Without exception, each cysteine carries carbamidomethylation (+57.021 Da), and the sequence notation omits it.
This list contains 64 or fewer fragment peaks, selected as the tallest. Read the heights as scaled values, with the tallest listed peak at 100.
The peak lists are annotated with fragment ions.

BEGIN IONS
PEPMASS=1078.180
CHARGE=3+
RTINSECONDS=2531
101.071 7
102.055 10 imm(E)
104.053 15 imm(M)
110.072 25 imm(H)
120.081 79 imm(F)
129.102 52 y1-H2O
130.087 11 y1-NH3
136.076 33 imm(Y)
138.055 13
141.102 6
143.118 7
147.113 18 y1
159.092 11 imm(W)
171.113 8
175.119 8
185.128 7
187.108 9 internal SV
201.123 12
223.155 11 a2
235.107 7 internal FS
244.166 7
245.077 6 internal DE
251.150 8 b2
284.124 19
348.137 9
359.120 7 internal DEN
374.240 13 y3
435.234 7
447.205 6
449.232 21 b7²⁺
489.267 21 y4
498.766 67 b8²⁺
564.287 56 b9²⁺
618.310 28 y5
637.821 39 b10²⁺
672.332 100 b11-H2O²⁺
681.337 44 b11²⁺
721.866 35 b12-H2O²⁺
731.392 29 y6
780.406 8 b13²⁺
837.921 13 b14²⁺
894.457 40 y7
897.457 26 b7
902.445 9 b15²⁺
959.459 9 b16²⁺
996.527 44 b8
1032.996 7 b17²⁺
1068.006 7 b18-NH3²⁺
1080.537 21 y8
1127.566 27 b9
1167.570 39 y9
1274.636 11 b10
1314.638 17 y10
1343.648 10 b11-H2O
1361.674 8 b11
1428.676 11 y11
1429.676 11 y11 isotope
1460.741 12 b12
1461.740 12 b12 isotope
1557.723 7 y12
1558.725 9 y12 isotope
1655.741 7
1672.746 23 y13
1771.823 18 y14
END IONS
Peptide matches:
  HIDREFVVMFSVVDENFSWYLEDNIK as its M+1 isotope (probable, 90%)
PTMs: none
Formula: C149H215N35O44S
Calculated monoisotopic mass: 3230.5383 Da
Intensity explained: 90%
Bonds covered: 19 of 25
Source protein: Ceruloplasmin (CP, P00450)
Location: 212-237
Neutral mass: 3231.518 Da (M+1 peak)

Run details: organism=Homo sapiens. Sample details: material: blood plasma; clinical group: obesity; extract: undepleted plasma digest. The proteins were cleaved with trypsin. For these spectra the fragmentation method was HCD.